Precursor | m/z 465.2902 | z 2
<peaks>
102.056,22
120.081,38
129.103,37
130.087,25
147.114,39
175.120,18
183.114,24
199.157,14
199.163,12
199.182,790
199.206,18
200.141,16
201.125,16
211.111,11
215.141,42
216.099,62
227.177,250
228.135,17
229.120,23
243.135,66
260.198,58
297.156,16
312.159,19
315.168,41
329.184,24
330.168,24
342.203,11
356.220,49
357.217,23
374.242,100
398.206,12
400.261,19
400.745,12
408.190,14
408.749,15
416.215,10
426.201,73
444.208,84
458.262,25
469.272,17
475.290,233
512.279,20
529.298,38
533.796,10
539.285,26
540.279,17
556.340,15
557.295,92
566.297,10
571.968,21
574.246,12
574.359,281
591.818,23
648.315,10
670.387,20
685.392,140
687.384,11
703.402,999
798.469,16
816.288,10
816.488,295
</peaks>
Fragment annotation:
| m/z | ion |
|---|---|
| 703.402 | y6 |
| 199.182 | a2 |
| 816.488 | y7 |
| 574.359 | y5 |
| 227.177 | b2 |
| 475.290 | y4 |
| 685.392 | y6-H2O |
| 374.242 | y3 |
| 444.208 | internal EVTN |
| 243.135 | internal LE |
| 216.099 | internal TN |
| 260.198 | y2 |
| 356.220 | b3 |
| 215.141 | internal LE-CO |
| 315.168 | internal VTN |
| 147.114 | y1 |
| 129.103 | y1-H2O |
| 130.087 | y1-NH3 |
| 458.262 | y4-NH3 |
| 183.114 | internal VT-H2O |
| 329.184 | internal TNI |
| 330.168 | internal EVT |
| 357.217 | y3-NH3 |
| 229.120 | internal EV |
| 102.056 | immonium E |
| 670.387 | b6 |
| 312.159 | internal EVT-H2O |
| 228.135 | internal NI |
| 201.125 | internal VT |
| 297.156 | internal VTN-H2O |
| 200.141 | internal NI-CO |
| 408.749 | y7++ |
| 556.340 | b5 |
| 342.203 | internal LEV |
First choice: LLEVTNIK
Assignment confidence: 99%
Calculated monoisotopic mass: 928.5593 Da; Explained intensity: 87%; Bond coverage: 7 of 7; Residues whose order the peaks leave open: none

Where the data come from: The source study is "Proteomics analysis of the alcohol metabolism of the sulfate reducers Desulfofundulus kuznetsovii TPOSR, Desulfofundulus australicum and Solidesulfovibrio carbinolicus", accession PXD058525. The sample: material: cells; genotype: wild type; treatment: electron donor: methanol; dose: 20 mM; medium: sulfate basal medium with cobalt and vitamin B12; time: mid-exponential phase. Digestion of the proteins employed trypsin. MS instrument: Orbitrap Exploris 480 | fragmentation: HCD.